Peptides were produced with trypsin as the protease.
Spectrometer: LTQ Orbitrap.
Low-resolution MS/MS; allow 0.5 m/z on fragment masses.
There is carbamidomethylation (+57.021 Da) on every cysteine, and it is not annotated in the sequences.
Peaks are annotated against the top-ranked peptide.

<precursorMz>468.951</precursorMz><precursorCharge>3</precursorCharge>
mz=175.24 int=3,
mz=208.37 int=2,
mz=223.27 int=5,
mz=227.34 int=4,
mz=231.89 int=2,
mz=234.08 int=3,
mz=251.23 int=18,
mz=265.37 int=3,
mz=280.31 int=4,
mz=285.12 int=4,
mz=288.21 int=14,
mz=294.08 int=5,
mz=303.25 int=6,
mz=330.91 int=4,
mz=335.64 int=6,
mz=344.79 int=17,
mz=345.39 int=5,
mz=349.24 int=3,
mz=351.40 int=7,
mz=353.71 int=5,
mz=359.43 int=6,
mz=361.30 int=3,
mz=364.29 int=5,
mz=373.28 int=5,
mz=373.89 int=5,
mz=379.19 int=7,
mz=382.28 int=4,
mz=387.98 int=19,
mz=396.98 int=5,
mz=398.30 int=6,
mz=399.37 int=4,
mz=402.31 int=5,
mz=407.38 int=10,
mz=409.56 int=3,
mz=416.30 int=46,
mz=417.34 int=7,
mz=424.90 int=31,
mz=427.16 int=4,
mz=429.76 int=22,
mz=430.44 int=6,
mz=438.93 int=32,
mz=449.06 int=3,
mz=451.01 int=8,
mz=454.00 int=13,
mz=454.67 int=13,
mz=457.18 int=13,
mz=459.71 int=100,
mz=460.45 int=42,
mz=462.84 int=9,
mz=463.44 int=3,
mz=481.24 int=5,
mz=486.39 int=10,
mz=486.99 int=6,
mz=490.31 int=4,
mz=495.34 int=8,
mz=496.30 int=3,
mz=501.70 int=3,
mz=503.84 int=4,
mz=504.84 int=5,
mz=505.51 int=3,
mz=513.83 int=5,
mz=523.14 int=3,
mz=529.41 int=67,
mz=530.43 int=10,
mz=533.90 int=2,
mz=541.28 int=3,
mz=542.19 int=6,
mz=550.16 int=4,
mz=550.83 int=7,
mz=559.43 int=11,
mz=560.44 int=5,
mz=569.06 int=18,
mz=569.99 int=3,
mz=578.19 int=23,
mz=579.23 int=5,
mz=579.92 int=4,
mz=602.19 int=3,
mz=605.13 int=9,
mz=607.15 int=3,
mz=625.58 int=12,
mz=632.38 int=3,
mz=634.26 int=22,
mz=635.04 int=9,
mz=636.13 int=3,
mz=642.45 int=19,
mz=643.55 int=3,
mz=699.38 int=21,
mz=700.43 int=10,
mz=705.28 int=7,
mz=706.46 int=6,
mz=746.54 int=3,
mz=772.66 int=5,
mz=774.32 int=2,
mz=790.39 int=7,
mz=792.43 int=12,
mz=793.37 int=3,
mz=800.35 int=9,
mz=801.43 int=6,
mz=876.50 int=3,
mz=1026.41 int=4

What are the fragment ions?
| m/z | ion |
|---|---|
| 175.24 | y1 |
| 251.23 | b2 |
| 288.21 | y2 |
| 344.79 | b6-18^2 |
| 353.71 | b6^2 |
| 361.30 | b3-18 |
| 379.19 | b3 |
| 382.28 | b7^2 |
| 398.30 | y3-18 |
| 416.30 | y3 |
| 417.34 | y3 13C |
| 429.76 | b8-18^2 |
| 438.93 | b8^2 |
| 486.39 | b9-18^2 |
| 495.34 | b9^2 |
| 513.83 | y9^2 |
| 529.41 | y4 |
| 530.43 | y4 13C |
| 559.43 | b10^2 |
| 569.06 | y10-18^2 |
| 578.19 | y10^2 |
| 625.58 | y11-18^2 |
| 634.26 | y11^2 |
| 642.45 | y5 |
| 643.55 | y5 13C |
| 699.38 | y6 |
| 700.43 | y6 13C |
| 876.50 | b8 |

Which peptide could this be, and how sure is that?
HLKPETGLLQIR, confident, 99%

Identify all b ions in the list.
b2, b3, b6, b7, b8, b9 and b10.

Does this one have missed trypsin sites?
No missed sites.